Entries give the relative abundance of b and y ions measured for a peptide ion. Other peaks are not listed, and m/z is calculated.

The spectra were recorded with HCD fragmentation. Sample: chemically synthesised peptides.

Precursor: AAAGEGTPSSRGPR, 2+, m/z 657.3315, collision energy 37
143.081 (79%) [b2] | 175.119 (21%) [y1] | 214.119 (23%) [b3] | 271.140 (18%) [b4] | 272.172 (13%) [y2] | 329.193 (41%) [y3] | 378.709 (39%) [y7++] | 400.183 (9%) [b5]
429.233 (11%) [y8++] | 457.204 (5%) [b6] | 457.744 (100%) [y9++] | 485.294 (3%) [y4] | 522.265 (7%) [y10++] | 550.776 (31%) [y11++] | 558.252 (9%) [b7] | 586.294 (52%) [y12++]
621.813 (33%) [y13++] | 659.358 (4%) [y6] | 756.411 (46%) [y7] | 857.459 (7%) [y8] | 914.480 (26%) [y9] | 985.470 (13%) [b11] | 1042.491 (5%) [b12] | 1043.523 (10%) [y10]
1100.544 (11%) [y11] | 1139.544 (8%) [b13] | 1171.581 (3%) [y12]

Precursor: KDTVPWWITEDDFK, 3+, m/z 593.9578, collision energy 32
147.113 (8%) [y1] | 173.092 (1%) [b3++] | 244.129 (12%) [b2] | 271.153 (1%) [b5++] | 294.181 (30%) [y2] | 345.177 (3%) [b3] | 364.192 (2%) [b6++] | 377.666 (2%) [y6++]
409.208 (10%) [y3] | 434.208 (2%) [y7++] | 444.245 (25%) [b4] | 457.232 (1%) [b7++] | 524.235 (16%) [y4] | 541.298 (9%) [b5] | 564.298 (1%) [b9++] | 653.278 (23%) [y5]
668.814 (1%) [y10++] | 727.377 (45%) [b6] | 754.325 (100%) [y6] | 867.409 (54%) [y7] | 913.457 (31%) [b7] | 1026.541 (2%) [b8] | 1053.489 (14%) [y8] | 1239.568 (1%) [y9]

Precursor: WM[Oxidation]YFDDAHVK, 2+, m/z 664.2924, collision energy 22
147.113 (6%) [y1] | 246.181 (7%) [y2] | 334.122 (51%) [b2] | 383.240 (4%) [y3] | 454.277 (9%) [y4] | 497.185 (11%) [b3] | 497.735 (2%) [y8++] | 541.705 (4%) [b8++]
569.304 (8%) [y5] | 571.253 (12%) [y9++] | 591.240 (5%) [b9++] | 644.254 (4%) [b4] | 684.331 (12%) [y6] | 759.281 (3%) [b5] | 831.400 (22%) [y7] | 874.308 (3%) [b6]
994.463 (100%) [y8] | 1082.404 (4%) [b8] | 1141.498 (12%) [y9] | 1181.472 (5%) [b9]

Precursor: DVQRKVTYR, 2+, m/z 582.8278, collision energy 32
175.119 (38%) [y1] | 215.103 (4%) [b2] | 338.182 (5%) [y2] | 439.230 (8%) [y3] | 525.314 (100%) [y8++] | 538.298 (8%) [y4] | 666.393 (17%) [y5] | 726.426 (6%) [b6]
990.537 (10%) [b8]

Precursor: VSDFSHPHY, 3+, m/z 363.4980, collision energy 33
182.081 (14%) [y1] | 187.108 (3%) [b2] | 277.130 (9%) [y4++] | 302.135 (2%) [b3] | 319.140 (59%) [y2] | 320.646 (6%) [y5++] | 394.180 (6%) [y6++] | 416.193 (100%) [y3]
451.693 (3%) [y7++] | 495.209 (3%) [y8++] | 536.235 (5%) [b5] | 553.252 (4%) [y4] | 640.284 (20%) [y5] | 787.352 (13%) [y6] | 902.379 (3%) [y7]

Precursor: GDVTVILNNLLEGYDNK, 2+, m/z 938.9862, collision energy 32
147.113 (8%) [y1] | 261.156 (38%) [y2] | 272.124 (42%) [b3] | 373.172 (67%) [b4] | 376.183 (36%) [y3] | 472.240 (47%) [b5] | 539.246 (14%) [y4] | 585.324 (20%) [b6]
596.267 (100%) [y5] | 725.310 (49%) [y6] | 838.394 (50%) [y7] | 951.478 (21%) [y8] | 1065.521 (21%) [y9] | 1179.564 (79%) [y10] | 1292.648 (77%) [y11] | 1405.732 (71%) [y12]
1504.801 (15%) [y13]

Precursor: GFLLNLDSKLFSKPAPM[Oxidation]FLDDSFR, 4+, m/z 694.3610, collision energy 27
175.119 (6%) [y1] | 318.181 (43%) [b3] | 409.219 (11%) [y3] | 431.265 (8%) [b4] | 524.246 (17%) [y4] | 545.308 (6%) [b5] | 551.319 (6%) [b10++] | 572.261 (33%) [y9++]
626.006 (17%) [b17+++] | 639.273 (36%) [y5] | 656.306 (20%) [y11++] | 668.008 (23%) [y17+++] | 675.029 (6%) [b18+++] | 706.351 (14%) [y18+++] | 720.353 (8%) [y12++] | 744.045 (30%) [y19+++]
752.357 (17%) [y6] | 763.869 (17%) [y13++] | 773.419 (12%) [b7] | 782.060 (93%) [y20+++] | 819.754 (100%) [y21+++] | 837.403 (28%) [y14++] | 893.945 (32%) [y15++] | 899.426 (17%) [y7]
938.505 (8%) [b17++] | 988.546 (7%) [b9] | 1012.040 (6%) [b18++] | 1172.586 (6%) [y20++] | 1311.604 (8%) [y11]